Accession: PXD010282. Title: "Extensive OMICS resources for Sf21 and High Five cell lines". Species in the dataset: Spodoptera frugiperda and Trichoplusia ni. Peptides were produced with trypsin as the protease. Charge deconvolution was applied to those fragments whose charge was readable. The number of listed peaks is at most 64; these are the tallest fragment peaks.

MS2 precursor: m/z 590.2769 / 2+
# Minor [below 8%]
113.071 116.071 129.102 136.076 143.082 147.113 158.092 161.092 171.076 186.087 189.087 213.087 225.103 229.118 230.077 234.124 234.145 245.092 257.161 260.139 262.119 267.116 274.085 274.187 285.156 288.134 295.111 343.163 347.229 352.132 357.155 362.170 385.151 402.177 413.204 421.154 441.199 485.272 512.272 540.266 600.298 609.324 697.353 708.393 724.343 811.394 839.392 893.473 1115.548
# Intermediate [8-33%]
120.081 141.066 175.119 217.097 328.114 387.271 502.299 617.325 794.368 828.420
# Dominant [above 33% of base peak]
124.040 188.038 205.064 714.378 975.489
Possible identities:
- GM(+15.99)FNPDDLVR (prob. 99%)
Modified residues: oxidation on M2; Chemical formula: C50H78N14O17S; Theoretical neutral mass: 1178.5390 Da; Precursor error: +0.2 ppm; Share of listed intensity explained: 62%; Cleavages seen: 8 of 9; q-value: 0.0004
Peak assignments: Imm-F at 120.081 | b2-CH4SO at 141.066 | y1-NH3 at 158.092 | y1 at 175.119 | b2 at 205.064 | PD internal at 213.087 | DL internal at 229.118 | FN-CO internal at 234.124 | y2-NH3 at 257.161 | FN internal at 262.119 | M(+15.99)F-CO internal at 267.116 | y2 at 274.187 | b3-CH4SO at 288.134 | M(+15.99)F internal at 295.111 | PDD internal at 328.114 | b3 at 352.132 | y3 at 387.271 | b4-CH4SO at 402.177 | PDDL internal at 441.199 | y4-NH3 at 485.272 | y4 at 502.299 | PDDLV internal at 540.266 | y5-NH3 at 600.298 | y5 at 617.325 | y6-NH3 at 697.353 | y6 at 714.378 | y7-NH3 at 811.394 | y7 at 828.420 | y8 at 975.489